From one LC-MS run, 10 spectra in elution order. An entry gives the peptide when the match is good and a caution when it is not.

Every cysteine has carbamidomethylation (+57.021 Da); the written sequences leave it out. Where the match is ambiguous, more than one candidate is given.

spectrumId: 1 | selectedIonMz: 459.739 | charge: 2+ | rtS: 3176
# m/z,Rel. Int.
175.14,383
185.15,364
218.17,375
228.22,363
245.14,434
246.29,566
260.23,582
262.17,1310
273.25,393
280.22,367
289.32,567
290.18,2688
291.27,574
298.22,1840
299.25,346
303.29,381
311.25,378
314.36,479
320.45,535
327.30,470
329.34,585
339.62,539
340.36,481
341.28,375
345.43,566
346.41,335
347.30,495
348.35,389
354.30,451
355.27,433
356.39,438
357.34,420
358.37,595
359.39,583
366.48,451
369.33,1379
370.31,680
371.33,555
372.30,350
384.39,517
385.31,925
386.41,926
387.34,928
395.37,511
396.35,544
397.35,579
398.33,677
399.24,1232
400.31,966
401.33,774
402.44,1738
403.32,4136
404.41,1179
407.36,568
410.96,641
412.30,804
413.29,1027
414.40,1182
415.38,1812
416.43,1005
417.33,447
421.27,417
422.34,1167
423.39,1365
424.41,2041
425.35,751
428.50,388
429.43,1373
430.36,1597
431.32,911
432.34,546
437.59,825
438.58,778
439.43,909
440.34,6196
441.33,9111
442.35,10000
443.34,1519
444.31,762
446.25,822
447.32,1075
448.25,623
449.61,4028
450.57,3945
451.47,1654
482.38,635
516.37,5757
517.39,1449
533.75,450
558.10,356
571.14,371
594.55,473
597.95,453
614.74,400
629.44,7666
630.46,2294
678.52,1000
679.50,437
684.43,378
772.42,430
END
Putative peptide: unidentified

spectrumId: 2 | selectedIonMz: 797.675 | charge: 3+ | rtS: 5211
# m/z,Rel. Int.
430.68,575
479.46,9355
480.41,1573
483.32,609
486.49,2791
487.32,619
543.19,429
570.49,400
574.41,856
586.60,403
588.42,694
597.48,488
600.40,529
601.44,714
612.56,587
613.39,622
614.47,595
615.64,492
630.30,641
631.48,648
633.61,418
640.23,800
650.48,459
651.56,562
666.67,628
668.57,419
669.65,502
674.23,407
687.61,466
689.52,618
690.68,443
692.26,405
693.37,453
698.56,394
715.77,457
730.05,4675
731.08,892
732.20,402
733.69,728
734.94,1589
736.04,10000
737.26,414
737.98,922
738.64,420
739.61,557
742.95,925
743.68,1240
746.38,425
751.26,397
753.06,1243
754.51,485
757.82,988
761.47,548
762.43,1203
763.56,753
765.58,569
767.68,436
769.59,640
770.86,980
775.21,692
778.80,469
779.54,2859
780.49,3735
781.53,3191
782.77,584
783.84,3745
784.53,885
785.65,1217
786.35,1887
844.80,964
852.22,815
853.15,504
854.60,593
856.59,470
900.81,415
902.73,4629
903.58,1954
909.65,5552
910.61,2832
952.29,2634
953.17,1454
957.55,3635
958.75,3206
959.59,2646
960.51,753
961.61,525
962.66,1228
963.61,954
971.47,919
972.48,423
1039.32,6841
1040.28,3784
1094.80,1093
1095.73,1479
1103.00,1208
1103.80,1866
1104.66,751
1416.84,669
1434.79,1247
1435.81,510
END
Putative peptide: no reliable match

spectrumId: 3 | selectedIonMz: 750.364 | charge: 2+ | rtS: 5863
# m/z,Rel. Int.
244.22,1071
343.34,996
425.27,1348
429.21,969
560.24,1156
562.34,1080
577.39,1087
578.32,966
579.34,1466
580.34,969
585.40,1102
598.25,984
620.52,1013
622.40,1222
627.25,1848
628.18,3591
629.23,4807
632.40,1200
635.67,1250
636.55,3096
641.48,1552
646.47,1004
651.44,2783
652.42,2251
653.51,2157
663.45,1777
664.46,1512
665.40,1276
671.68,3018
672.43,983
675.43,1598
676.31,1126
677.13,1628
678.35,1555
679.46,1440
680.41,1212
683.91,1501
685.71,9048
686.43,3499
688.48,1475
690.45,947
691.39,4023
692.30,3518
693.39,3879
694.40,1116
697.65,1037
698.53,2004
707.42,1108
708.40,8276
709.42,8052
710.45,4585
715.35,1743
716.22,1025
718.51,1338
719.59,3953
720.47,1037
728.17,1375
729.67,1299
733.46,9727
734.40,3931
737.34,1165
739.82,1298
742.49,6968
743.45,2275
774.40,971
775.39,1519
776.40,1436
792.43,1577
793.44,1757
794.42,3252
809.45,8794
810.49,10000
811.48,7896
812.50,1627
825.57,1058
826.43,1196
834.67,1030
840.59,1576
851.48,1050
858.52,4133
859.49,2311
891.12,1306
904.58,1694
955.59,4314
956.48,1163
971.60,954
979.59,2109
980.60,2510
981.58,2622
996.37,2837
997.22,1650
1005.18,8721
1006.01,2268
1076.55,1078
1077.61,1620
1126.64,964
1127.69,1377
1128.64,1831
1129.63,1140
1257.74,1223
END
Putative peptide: MLEM(ox)GITGPEGHVL (prob. 0.85); alternatively M(ox)LEMGITGPEGHVL (prob. 0.05)
The peaks do not settle the modification site.
Calculated mass: 1498.7160 Da
Protein match: Dihydropyrimidinase-related protein 3 (DPYSL3, Q14195)
Species: Homo sapiens
Cleavage: one end was not made by the enzyme
Explained peaks, assuming the first: y4 (425.27); y6 (651.44); y7 (708.40); y8 (809.45); y10 (979.59); y11 (1126.64); b6 (691.39); b7 (792.43); b5-18 (560.24); b7-18 (774.40); a6 (663.45)

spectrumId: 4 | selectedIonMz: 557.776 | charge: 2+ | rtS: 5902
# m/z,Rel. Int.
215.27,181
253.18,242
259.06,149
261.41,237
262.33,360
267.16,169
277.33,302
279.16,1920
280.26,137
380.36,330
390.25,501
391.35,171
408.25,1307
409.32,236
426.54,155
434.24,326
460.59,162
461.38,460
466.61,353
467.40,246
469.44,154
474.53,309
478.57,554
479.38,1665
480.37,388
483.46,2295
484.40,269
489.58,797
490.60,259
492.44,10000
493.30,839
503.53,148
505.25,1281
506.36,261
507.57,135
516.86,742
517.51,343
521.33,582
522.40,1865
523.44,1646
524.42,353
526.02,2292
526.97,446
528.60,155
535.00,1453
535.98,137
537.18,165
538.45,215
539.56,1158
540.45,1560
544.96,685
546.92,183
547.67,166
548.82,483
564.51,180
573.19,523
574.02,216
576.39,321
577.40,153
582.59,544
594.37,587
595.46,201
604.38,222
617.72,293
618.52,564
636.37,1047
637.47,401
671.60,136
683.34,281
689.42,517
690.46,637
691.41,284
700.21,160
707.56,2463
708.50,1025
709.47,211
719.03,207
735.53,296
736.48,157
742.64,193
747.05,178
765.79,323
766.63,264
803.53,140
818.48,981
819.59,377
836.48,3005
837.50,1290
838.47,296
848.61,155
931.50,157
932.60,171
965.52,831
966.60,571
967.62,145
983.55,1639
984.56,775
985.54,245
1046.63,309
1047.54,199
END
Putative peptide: EHIVDLEM(ox)L (prob. 0.99)
Calculated mass: 1113.5376 Da
Protein match: EGF-containing fibulin-like extracellular matrix protein 1 (EFEMP1, Q12805)
Species: Homo sapiens
Cleavage: one end was not made by the enzyme
Explained peaks: y2 (279.16); y3 (408.25); y4 (521.33); y5 (636.37); b3 (380.36); b4 (479.38); b5 (594.37); b6 (707.56); b7 (836.48); b8 (983.55); b8^2+ (492.44); y3-18 (390.25); b4-18 (461.38); b5-18 (576.39); b6-18 (689.42); b7-18 (818.48); b8-18 (965.52); y3-18 13C (391.35); y3 13C (409.32); b4 13C (480.37); b5-18 13C (577.40); b5 13C (595.46); y5 13C (637.47); b6 13C (708.50); b7-18 13C (819.59); b7 13C (837.50); b8-18 13C (966.60); b8 13C (984.56)

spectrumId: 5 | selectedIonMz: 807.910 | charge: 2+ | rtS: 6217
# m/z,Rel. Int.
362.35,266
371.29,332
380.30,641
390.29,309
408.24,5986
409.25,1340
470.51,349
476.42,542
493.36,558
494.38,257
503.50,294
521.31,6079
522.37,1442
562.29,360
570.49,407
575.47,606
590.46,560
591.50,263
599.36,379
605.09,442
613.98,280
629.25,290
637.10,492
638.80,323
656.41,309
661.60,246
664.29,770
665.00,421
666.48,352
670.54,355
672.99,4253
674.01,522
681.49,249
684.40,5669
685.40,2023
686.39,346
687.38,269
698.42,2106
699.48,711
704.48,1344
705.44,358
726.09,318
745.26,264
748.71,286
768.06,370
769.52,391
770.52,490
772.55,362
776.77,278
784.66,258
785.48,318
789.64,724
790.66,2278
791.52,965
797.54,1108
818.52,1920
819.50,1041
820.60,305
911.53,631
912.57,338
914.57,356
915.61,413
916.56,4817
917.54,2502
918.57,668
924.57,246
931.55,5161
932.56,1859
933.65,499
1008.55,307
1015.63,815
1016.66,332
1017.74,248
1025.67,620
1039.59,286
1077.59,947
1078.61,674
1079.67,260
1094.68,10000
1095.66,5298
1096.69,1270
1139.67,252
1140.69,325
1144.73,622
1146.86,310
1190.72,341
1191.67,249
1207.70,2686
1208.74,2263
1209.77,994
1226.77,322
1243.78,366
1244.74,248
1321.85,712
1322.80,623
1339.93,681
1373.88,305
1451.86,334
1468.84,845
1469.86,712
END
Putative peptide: (fo)-LEHLYLNNNSIEK (prob. 0.85)
Calculated mass: 1613.8049 Da
Protein match: Prolargin (PRELP, P51888)
Species: Homo sapiens
Explained peaks: y4 (476.42); y5 (590.46); y6 (704.48); y7 (818.52); y8 (931.55); y9 (1094.68); y10 (1207.70); y11^2+ (672.99); b3 (408.24); b4 (521.31); b5 (684.40); b6 (797.54); b7 (911.53); b8 (1025.67); b9 (1139.67); b10 (1226.77); b12 (1468.84); y3-18 (371.29); y8-17 (914.57); y9-17 (1077.59); y10-17 (1190.72); b3-18 (390.29); b5-18 (666.48); b8-17 (1008.55); a3 (380.30); a4 (493.36); a5 (656.41); a6 (769.52); b3 13C (409.25); b4 13C (522.37); y5 13C (591.50); b5 13C (685.40); y6 13C (705.44); y7 13C (819.50); b7 13C (912.57); y8 13C (932.56); y9-17 13C (1078.61); y9 13C (1095.66); y10-17 13C (1191.67); y10 13C (1208.74); b12 13C (1469.86)

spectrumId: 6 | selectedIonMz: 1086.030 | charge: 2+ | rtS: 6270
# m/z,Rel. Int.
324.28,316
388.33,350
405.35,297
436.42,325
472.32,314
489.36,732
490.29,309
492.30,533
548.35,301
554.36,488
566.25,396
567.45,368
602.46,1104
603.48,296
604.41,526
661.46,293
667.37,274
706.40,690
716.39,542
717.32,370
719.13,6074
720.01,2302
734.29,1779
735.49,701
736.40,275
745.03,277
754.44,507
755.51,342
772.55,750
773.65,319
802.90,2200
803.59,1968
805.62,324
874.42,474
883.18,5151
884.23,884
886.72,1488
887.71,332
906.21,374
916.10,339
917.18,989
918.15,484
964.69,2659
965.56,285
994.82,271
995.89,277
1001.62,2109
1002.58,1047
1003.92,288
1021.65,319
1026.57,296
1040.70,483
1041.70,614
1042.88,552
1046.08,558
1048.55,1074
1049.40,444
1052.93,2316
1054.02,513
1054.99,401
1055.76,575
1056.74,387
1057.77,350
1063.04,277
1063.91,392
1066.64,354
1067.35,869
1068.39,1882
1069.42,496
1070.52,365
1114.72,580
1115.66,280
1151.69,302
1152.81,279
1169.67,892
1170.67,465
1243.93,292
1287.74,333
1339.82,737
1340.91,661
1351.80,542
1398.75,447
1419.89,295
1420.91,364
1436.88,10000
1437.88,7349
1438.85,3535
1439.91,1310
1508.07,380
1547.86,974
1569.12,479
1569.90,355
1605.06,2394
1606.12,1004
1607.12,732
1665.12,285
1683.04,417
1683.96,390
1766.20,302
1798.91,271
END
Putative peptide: EIYCPAPPQIDNGIIQGER with an M+1 precursor (prob. 0.85)
Calculated mass: 2169.0525 Da
Protein match: Complement decay-accelerating factor (CD55, P08174)
Species: Homo sapiens
Explained peaks: y4 (489.36); y5 (602.46); y7 (772.55); y8 (886.72); y9 (1001.62); y10 (1114.72); y12 (1339.82); y13 (1436.88); y13^2+ (719.13); y15 (1605.06); y15^2+ (802.90); y16^2+ (883.18); y17^2+ (964.69); b4 (566.25); b6 (734.29); b10 (1169.67); b12 (1398.75); y4-17 (472.32); y13-17 (1419.89); b3-18 (388.33); b4-18 (548.35); b6-18 (716.39); b10-18 (1151.69); a6 (706.40); y4 13C (490.29); y5 13C (603.48); y7 13C (773.65); y8 13C (887.71); y9 13C (1002.58); y10 13C (1115.66); b10 13C (1170.67); y12 13C (1340.91); y13 13C (1437.88); y15 13C (1606.12)

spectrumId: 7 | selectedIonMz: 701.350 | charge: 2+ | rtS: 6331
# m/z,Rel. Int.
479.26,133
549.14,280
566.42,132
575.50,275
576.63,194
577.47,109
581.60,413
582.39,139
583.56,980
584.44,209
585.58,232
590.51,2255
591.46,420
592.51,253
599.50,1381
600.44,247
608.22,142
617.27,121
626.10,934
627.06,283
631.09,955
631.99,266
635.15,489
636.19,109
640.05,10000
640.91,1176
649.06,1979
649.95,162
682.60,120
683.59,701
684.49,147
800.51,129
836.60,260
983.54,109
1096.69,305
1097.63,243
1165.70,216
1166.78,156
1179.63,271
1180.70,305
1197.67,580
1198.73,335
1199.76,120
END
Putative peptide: EHIVDLEM(ox)LTVS (prob. 0.98)
Calculated mass: 1400.6857 Da
Protein match: EGF-containing fibulin-like extracellular matrix protein 1 (EFEMP1, Q12805)
Species: Homo sapiens
Cleavage: one end was not made by the enzyme
Explained peaks: b7 (836.60); b9 (1096.69); b10 (1197.67); b10^2+ (599.50); b11^2+ (649.06); b10-18 (1179.63); b10-18^2+ (590.51); b11-18^2+ (640.05); b9 13C (1097.63); b10 13C (1198.73)

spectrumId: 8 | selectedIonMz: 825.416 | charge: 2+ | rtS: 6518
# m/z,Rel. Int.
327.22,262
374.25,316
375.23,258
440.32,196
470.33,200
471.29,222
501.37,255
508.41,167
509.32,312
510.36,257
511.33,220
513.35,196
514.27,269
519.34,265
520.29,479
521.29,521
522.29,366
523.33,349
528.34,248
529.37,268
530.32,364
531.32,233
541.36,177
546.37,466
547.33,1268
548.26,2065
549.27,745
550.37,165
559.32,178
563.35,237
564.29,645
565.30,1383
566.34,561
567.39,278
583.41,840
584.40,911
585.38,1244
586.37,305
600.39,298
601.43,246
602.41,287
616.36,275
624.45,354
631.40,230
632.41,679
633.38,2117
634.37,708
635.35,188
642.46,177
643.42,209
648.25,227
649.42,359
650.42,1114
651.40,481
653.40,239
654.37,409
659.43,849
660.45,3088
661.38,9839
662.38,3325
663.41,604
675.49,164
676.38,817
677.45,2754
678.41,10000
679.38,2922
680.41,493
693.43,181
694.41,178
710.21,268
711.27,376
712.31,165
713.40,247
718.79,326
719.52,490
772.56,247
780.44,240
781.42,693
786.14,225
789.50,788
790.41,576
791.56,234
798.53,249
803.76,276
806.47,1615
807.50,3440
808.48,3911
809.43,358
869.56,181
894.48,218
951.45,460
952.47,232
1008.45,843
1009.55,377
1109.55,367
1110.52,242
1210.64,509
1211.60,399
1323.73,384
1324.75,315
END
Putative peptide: NVILTTGGIDDMCLK (prob. 0.90)
Calculated mass: 1648.8164 Da
Protein match: T-complex protein 1 subunit alpha (TCP1, P17987)
Species: Homo sapiens
Cleavage: one end was not made by the enzyme
Explained peaks: y6 (781.42); y7 (894.48); y8 (951.45); y9 (1008.45); y10 (1109.55); y11 (1210.64); y12 (1323.73); b3 (327.22); b4 (440.32); b5 (541.36); b9 (869.56); y5-18 (648.25); b6-18 (624.45); y8 13C (952.47); y9 13C (1009.55); y10 13C (1110.52); y11 13C (1211.60); y12 13C (1324.75)

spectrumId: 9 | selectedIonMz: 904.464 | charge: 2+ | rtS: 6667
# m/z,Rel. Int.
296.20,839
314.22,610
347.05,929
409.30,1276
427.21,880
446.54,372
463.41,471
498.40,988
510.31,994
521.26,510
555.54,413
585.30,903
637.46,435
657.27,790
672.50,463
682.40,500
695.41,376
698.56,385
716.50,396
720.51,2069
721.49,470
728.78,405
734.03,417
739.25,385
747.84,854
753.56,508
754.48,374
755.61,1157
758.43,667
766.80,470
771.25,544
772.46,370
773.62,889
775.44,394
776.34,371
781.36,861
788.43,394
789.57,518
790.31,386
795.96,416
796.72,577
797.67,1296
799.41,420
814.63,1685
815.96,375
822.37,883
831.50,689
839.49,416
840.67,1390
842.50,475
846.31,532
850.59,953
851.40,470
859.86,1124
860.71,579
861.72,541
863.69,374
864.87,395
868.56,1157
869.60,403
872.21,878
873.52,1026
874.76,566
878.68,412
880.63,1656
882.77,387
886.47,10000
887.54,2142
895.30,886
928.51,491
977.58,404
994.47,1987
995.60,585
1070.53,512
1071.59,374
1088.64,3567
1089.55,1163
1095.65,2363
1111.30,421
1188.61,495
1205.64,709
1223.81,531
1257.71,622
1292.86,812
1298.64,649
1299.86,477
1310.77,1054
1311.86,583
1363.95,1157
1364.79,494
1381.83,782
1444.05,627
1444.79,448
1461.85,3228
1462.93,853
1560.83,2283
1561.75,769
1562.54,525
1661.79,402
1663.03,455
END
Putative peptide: (fo)-AITIASQTNCPLYVTK (prob. 0.80); alternatively AIT(fo)IASQTNCPLYVTK (prob. 0.05)
The peaks do not settle the modification site.
Protein match: Dihydropyrimidinase-related protein 3 (DPYSL3, Q14195)
Species: Homo sapiens
Explained peaks, assuming the first: y3 (347.05); y4 (510.31); y6 (720.51); y7 (880.63); y8 (994.47); y9 (1095.65); y10 (1223.81); y11 (1310.77); y12 (1381.83); y13^2+ (747.84); b3 (314.22); b4 (427.21); b5 (498.40); b6 (585.30); b8 (814.63); b9 (928.51); b10 (1088.64); b12 (1298.64); b13 (1461.85); b14 (1560.83); b15 (1661.79); y8-17 (977.58); y10-18 (1205.64); y11-18 (1292.86); b3-18 (296.20); b4-18 (409.30); b7-18 (695.41); b10-18 (1070.53); b13-17 (1444.79); y6 13C (721.49); y8 13C (995.60); b10 13C (1089.55); y11 13C (1311.86); b13 13C (1462.93); b14 13C (1561.75)

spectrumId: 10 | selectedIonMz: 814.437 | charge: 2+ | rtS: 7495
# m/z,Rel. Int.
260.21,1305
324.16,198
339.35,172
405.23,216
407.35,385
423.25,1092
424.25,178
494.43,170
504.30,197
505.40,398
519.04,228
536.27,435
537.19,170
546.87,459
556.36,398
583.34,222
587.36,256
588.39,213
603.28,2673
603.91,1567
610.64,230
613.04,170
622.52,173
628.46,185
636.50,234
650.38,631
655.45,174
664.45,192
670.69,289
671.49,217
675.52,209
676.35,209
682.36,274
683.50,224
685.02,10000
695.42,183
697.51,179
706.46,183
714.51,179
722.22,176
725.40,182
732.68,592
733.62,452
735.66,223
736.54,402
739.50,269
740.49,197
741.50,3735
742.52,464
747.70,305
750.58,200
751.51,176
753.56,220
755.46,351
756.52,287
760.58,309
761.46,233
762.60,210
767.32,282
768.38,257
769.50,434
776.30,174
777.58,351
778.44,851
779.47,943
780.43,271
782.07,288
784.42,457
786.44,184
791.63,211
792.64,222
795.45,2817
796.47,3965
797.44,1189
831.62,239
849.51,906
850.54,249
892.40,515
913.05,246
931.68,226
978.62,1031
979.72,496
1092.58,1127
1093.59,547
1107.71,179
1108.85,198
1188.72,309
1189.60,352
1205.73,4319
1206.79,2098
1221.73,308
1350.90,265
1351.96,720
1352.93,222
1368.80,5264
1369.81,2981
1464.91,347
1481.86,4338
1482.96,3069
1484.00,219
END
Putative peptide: IPPVNTNLENLYLQ (prob. 0.99)
Calculated mass: 1626.8617 Da
Protein match: Fibromodulin (FMOD, Q06828)
Species: Homo sapiens
Cleavage: one end was not made by the enzyme
Explained peaks: y2 (260.21); y3 (423.25); y4 (536.27); y5 (650.38); y6 (779.47); y10 (1221.73); b4 (407.35); b7 (736.54); b8 (849.51); b9 (978.62); b10 (1092.58); b11 (1205.73); b12 (1368.80); b13 (1481.86); y3-18 (405.23); b5-17 (504.30); b11-17 (1188.72); b13-17 (1464.91); y3 13C (424.25); y4 13C (537.19); y6 13C (780.43); b8 13C (850.54); b9 13C (979.72); b10 13C (1093.59); b11 13C (1206.79); b12 13C (1369.81); b13 13C (1482.96)

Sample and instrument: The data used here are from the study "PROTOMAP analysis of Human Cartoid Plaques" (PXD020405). Sample source (organism): Homo sapiens. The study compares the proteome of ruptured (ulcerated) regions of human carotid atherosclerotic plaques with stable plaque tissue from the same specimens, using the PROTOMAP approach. 100 µg protein extract separated on 10% SDS-PAGE; each lane cut into 22 bands, in-gel trypsin digestion; label-free LC-MS/MS on LTQ or LTQ Orbitrap Velos. Sample details: material: carotid atherosclerotic plaque tissue; clinical group: carotid atherosclerosis; method: SDS-PAGE in-gel tryptic digest, label-free LC-MS/MS; fraction: gel band 9. Proteins were digested with trypsin. Fragmentation type: CID. Expect fragment mass errors of up to 0.5 m/z.